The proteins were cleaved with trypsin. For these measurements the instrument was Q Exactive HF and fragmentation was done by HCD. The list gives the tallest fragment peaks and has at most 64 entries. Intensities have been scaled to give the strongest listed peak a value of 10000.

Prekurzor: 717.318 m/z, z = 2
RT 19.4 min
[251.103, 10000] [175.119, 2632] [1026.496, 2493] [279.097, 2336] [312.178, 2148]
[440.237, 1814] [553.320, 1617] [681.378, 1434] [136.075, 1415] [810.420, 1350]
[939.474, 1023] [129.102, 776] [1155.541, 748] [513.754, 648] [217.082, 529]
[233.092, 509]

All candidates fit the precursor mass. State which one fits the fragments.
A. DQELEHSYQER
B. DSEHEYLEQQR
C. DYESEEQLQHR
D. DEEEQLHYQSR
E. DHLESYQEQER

Final answer: C, DYESEEQLQHR. The matched b and y ions number 1 for A, 1 for B, 11 for C, 1 for D and 1 for E.

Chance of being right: 99%
Assigned peaks:
| m/z | ion |
|---|---|
| 251.10 | a2 |
| 175.12 | y1 |
| 1026.50 | y8 |
| 279.10 | b2 |
| 312.18 | y2 |
| 440.24 | y3 |
| 553.32 | y4 |
| 681.38 | y5 |
| 136.08 | immonium Y |
| 810.42 | y6 |
| 939.47 | y7 |
| 1155.54 | y9 |
| 513.75 | y8++ |
| 217.08 | internal ES |